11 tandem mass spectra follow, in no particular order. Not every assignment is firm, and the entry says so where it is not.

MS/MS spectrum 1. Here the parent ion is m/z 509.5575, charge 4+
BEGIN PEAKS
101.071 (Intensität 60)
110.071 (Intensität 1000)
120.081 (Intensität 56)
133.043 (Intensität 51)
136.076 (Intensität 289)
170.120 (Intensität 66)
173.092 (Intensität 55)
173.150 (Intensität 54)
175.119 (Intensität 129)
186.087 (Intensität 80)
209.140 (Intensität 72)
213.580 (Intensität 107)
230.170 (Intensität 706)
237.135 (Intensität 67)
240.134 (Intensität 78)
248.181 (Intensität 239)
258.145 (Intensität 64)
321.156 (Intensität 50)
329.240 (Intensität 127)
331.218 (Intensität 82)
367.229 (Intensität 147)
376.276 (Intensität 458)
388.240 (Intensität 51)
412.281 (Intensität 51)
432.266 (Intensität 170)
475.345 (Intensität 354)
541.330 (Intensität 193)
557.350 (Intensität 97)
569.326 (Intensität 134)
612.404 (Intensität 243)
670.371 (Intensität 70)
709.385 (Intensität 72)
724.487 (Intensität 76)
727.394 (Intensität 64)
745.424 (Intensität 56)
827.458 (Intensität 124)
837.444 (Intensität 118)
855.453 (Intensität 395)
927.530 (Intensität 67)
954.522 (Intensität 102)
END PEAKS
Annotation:
- imm(Q), 101.071
- imm(H), 110.071
- internal-GQ, 186.087
- internal-VH-CO, 209.140
- intact tag, 230.170
- internal-VH, 237.135
- internal-LGS-H2O, 240.134
- internal-LGS, 258.145
- b1, 331.218
- y1, 376.276
- b2, 432.266
- y2, 475.345
- a3, 541.330
- b3, 569.326
- y3, 612.404
- b4, 670.371
- b5-H2O, 709.385
- b5, 727.394
- a6, 827.458
- b6-H2O, 837.444
- b6, 855.453
- b7, 954.522
Interpretation: (+229.16)-TTHTGQVLGSLVHVK(+229.16) 99%
Modified residues: a TMT 6/10/11-plex tag on the N-terminus and a TMT 6/10/11-plex tag on K15
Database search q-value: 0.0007

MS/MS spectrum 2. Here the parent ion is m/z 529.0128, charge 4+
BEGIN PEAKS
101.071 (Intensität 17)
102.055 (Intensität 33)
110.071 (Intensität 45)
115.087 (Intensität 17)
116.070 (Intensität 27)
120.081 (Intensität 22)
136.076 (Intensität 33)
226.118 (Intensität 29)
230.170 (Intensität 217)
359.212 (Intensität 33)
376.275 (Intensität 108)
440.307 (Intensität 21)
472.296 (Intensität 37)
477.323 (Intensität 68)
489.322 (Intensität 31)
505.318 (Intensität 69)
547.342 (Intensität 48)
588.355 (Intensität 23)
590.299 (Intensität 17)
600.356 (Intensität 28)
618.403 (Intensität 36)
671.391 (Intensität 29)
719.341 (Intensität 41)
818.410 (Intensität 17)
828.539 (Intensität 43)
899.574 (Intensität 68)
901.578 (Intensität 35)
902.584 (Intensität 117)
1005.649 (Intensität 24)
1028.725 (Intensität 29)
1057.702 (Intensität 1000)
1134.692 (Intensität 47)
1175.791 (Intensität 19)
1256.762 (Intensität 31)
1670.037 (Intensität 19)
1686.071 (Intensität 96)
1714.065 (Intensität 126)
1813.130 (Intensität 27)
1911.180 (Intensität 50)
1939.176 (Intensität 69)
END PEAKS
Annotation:
- imm(E), 102.055
- intact tag, 230.170
- y1, 376.275
- y3, 547.342
- b4, 590.299
- b5, 719.341
- b6, 818.410
Interpretation: (+229.16)-SGSEEVLC(+57.02)DSC(+57.02)IGNK(+229.16) 90%
Modified residues: a TMT 6/10/11-plex tag on the N-terminus, carbamidomethylation on C8, carbamidomethylation on C11 and a TMT 6/10/11-plex tag on K15
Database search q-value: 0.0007

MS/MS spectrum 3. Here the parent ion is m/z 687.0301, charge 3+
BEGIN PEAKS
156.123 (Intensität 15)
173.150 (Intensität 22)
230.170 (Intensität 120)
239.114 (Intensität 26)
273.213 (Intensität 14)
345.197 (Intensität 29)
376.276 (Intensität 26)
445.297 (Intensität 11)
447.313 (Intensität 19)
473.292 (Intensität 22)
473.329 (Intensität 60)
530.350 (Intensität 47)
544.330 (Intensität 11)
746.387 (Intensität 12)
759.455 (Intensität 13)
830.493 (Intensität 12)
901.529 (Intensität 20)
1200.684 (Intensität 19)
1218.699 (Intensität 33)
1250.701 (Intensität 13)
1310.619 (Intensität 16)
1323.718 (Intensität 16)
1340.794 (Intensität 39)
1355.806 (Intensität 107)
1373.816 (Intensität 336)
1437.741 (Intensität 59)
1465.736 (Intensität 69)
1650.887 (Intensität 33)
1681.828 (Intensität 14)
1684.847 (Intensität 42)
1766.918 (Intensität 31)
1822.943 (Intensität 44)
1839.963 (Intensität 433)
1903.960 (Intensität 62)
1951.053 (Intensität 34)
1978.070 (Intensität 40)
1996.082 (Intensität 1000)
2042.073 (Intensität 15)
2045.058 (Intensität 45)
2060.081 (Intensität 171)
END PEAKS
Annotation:
- intact tag, 230.170
- b1, 345.197
- y1, 376.276
- y2, 447.313
- y3-CH4SO, 530.350
- b6, 746.387
- a10, 1437.741
- b10, 1465.736
- y12-CH4SO, 1650.887
Interpretation: (+229.16)-DGTTAASC(+57.02)K(+229.16)DM(+15.99)AK(+229.16) 90%
Modified residues: a TMT 6/10/11-plex tag on the N-terminus, carbamidomethylation on C8, a TMT 6/10/11-plex tag on K9, oxidation on M11 and a TMT 6/10/11-plex tag on K13
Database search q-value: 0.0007

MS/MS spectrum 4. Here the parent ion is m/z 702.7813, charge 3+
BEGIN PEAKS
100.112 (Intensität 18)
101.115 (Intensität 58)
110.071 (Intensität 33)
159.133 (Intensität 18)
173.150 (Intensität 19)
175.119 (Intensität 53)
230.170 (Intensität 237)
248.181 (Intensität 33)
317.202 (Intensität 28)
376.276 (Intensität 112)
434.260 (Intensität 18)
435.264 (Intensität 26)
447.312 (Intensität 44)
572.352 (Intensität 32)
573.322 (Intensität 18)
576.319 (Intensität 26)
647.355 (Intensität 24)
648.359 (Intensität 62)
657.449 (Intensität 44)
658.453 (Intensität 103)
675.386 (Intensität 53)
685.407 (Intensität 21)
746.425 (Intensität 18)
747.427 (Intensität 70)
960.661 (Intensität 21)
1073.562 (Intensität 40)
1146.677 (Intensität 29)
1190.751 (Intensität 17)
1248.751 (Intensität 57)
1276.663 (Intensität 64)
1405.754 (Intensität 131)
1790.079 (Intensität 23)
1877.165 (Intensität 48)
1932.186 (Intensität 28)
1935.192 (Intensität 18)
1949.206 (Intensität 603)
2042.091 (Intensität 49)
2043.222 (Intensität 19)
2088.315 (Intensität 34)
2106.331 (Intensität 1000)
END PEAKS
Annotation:
- intact tag, 230.170
- b1, 317.202
- y1, 376.276
- y4, 960.661
- b6, 1146.677
- y6, 1190.751
- p, 2106.331
Interpretation: (+229.16)-SK(+229.16)IETEIK(+229.16)NK(+229.16) 90%
Modified residues: a TMT 6/10/11-plex tag on the N-terminus, a TMT 6/10/11-plex tag on K2, a TMT 6/10/11-plex tag on K8 and a TMT 6/10/11-plex tag on K10
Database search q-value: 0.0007

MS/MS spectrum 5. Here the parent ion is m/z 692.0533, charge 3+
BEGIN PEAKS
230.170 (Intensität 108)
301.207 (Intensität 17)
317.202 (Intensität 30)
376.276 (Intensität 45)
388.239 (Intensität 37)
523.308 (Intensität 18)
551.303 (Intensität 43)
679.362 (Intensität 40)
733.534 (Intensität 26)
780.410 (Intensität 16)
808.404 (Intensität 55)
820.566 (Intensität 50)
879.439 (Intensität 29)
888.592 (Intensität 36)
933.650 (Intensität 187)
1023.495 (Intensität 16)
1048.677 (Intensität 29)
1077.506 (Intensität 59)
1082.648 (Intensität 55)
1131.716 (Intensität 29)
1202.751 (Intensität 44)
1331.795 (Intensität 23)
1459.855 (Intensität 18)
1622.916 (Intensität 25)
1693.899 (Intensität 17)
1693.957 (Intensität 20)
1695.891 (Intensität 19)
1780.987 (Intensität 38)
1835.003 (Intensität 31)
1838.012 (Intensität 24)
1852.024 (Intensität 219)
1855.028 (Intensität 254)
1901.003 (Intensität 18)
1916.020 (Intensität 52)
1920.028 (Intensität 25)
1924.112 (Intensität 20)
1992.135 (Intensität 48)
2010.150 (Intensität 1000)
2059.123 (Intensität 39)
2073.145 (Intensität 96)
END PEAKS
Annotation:
- intact tag, 230.170
- b1, 317.202
- y1, 376.276
- b2, 388.239
- a3, 523.308
- b3, 551.303
- b4, 679.362
- y2, 733.534
- a5, 780.410
- b5, 808.404
- y3, 820.566
- b6, 879.439
- y4, 933.650
- y5, 1048.677
- b8-CH4SO, 1077.506
- y6-CH4SO, 1131.716
- y7-CH4SO, 1202.751
- y8-CH4SO, 1331.795
- y9-CH4SO, 1459.855
- y10-CH4SO, 1622.916
- y11-CH4SO, 1693.957
Interpretation: (+229.16)-SAYQEAM(+15.99)DISK(+229.16)K(+229.16) 99%
Modified residues: a TMT 6/10/11-plex tag on the N-terminus, oxidation on M7, a TMT 6/10/11-plex tag on K11 and a TMT 6/10/11-plex tag on K12
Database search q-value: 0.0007

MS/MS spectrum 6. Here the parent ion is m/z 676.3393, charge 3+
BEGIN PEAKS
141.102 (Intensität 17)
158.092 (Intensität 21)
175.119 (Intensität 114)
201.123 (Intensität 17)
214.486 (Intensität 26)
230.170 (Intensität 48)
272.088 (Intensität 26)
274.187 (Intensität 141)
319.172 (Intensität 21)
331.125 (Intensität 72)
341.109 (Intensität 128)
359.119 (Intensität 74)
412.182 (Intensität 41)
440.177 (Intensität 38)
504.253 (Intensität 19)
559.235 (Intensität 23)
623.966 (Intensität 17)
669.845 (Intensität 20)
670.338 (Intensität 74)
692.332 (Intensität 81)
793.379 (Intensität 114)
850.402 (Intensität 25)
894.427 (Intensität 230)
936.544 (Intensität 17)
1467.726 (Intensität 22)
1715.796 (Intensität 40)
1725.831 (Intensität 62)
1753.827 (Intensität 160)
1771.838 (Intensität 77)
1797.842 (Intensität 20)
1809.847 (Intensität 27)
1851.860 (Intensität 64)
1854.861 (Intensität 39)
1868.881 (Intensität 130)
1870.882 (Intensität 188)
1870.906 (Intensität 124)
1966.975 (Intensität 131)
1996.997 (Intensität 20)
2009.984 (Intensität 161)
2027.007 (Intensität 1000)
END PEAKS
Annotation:
- y1-NH3, 158.092
- y1, 175.119
- intact tag, 230.170
- y2, 274.187
- p-H2O^3+, 670.338
- y12, 1467.726
- a13, 1725.831
- b13, 1753.827
- p, 2027.007
Interpretation: (+229.16)-SNELSWMSFASFHVR 60%

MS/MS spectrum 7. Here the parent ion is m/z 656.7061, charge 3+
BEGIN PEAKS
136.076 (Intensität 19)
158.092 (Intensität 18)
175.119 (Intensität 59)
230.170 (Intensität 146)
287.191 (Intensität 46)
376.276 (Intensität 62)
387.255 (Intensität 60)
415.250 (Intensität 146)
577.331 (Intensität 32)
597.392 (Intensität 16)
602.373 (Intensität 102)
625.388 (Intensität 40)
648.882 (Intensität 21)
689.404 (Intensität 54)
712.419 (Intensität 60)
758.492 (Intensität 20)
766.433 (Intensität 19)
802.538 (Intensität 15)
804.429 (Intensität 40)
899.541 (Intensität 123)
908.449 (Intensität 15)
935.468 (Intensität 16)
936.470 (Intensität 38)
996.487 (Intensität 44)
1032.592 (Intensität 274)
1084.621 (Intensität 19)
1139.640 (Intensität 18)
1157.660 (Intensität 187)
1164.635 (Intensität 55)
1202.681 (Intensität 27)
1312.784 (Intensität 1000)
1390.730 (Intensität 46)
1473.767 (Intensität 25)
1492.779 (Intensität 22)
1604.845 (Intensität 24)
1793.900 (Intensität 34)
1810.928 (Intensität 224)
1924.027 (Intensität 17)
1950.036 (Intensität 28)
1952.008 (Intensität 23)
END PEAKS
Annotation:
- intact tag, 230.170
- y1, 376.276
- y3-NH3, 577.331
- y5, 766.433
- b7, 1202.681
Interpretation: (+229.16)-DQGK(+229.16)VTDTASMK(+229.16) 60%

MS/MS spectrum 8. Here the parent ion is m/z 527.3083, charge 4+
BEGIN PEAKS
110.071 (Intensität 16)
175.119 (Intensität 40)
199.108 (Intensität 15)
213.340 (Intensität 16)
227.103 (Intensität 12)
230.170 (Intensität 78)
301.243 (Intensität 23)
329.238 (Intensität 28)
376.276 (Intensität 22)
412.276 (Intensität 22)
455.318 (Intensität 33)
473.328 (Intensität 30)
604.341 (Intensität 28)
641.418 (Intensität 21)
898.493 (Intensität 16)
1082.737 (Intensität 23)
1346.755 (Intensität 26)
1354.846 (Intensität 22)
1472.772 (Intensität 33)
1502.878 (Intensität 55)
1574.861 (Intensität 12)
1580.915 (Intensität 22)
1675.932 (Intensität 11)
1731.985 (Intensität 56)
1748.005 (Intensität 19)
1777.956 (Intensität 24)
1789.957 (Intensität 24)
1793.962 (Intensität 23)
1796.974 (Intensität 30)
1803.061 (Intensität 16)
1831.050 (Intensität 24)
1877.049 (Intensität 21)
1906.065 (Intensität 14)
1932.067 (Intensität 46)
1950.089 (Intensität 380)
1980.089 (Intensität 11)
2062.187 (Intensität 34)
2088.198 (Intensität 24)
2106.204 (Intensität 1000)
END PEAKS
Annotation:
- y1, 175.119
- intact tag, 230.170
- y6, 604.341
- b7, 1502.878
- b10, 1731.985
- y12, 1748.005
- a11, 1803.061
- b11, 1831.050
- p, 2106.204
Interpretation: (+229.16)-EGQK(+229.16)EK(+229.16)DTAGVTR 90%
Modified residues: a TMT 6/10/11-plex tag on the N-terminus, a TMT 6/10/11-plex tag on K4 and a TMT 6/10/11-plex tag on K6
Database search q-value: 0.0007

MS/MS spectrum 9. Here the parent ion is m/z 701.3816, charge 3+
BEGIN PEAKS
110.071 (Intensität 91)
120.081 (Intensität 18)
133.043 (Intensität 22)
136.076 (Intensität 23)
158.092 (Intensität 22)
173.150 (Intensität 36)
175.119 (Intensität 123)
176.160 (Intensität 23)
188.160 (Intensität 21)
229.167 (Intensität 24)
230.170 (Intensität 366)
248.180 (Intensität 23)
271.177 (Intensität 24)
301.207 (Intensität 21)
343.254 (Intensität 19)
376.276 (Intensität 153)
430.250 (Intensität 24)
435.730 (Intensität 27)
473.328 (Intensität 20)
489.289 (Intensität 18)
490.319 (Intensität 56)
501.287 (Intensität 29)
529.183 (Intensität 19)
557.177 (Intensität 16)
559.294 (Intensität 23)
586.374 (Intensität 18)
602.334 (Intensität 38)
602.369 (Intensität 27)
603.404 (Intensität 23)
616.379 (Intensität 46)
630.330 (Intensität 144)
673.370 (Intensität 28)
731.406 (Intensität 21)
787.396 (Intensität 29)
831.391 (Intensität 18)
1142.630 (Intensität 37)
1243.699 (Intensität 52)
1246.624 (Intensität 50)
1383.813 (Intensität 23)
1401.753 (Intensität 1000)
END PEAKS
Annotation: no assignments
Interpretation: no peptide assigned

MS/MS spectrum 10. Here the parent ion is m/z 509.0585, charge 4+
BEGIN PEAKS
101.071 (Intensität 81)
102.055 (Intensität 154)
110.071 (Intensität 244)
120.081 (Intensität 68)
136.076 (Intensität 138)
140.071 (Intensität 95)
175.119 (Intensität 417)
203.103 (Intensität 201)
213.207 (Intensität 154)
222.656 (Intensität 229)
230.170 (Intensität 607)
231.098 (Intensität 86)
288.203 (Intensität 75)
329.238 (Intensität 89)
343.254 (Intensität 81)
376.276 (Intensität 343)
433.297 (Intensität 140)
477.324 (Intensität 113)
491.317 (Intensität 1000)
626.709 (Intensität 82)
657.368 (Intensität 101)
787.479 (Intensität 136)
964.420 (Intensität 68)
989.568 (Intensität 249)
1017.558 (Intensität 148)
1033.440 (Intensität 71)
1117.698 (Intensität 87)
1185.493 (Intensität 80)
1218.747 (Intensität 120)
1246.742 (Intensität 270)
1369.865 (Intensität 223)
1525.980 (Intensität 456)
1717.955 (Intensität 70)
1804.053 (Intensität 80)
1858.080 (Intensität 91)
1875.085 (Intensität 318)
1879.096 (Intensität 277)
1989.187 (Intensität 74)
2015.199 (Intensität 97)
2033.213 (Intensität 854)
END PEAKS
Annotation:
- imm(E), 102.055
- intact tag, 230.170
- b1, 343.254
- y1, 376.276
- p, 2033.213
Interpretation: (+229.16)-ITDAELEAVK(+229.16)EK(+229.16) 30%

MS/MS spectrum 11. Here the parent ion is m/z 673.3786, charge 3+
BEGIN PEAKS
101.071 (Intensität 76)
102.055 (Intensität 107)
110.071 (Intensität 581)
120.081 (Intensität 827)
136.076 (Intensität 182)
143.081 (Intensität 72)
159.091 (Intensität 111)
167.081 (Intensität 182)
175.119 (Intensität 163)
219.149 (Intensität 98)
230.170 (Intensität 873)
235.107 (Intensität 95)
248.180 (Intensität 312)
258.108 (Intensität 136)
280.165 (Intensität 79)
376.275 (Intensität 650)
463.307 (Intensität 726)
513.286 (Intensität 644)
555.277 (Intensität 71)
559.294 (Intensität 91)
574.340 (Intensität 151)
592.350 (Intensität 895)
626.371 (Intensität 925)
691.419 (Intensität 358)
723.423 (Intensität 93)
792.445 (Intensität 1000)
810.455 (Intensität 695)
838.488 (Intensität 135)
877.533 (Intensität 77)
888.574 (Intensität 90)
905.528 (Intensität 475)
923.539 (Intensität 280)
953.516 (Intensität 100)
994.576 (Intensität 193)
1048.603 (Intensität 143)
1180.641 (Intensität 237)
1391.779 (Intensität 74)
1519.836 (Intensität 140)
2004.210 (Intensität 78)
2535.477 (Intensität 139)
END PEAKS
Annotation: no assignments
Interpretation: no reliable match

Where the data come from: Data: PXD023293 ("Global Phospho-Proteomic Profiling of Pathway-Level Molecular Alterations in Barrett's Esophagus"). The sample was taken from Homo sapiens. The protease here was trypsin. MS used: Q Exactive HF-X. Note that fragments of known charge are reported as if singly charged.